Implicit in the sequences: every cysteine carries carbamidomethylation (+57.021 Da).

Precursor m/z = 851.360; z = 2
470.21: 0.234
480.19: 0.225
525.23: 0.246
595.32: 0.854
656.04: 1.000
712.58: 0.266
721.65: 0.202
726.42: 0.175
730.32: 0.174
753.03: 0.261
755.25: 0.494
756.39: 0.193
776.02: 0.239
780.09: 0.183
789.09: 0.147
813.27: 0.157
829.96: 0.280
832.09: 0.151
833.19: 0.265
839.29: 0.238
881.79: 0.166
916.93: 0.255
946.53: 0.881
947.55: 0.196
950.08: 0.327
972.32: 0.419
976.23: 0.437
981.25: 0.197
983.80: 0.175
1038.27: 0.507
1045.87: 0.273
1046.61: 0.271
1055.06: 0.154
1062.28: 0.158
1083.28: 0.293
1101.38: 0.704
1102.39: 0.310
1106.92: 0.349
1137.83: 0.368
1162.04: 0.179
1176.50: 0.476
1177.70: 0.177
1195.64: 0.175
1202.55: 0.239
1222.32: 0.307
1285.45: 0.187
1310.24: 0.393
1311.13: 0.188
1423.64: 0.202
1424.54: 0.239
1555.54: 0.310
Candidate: SAEEALEDMMDWFK (0.99)
PTMs: none | Monoisotopic mass: 1700.7062 Da | Matched intensity: 30% | Cleavages seen: 7 of 13 | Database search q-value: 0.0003 | Protein's organism: Oryza sativa | Neutral mass: 1700.705 Da
Fragment ions: 480.19 [y3], 595.32 [y4], 972.32 [y7], 1101.38 [y8], 1285.45 [y10], 730.32 [b7], 976.23 [b9], 1222.32 [b11], 1555.54 [b13], 839.29 [y6-H2O], 1083.28 [y8-H2O], 470.21 [b5-H2O], 1102.39 [y8 isotope]

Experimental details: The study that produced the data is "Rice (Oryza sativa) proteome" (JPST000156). Source organism: Oryza sativa. Conditions of this sample: material: undifferentiated cultured cells; extract: tryptic digest. The peptides result from digestion with trypsin. Measurements were performed with LTQ Orbitrap as the instrument. The fragment scans are low resolution (about ±0.5 m/z).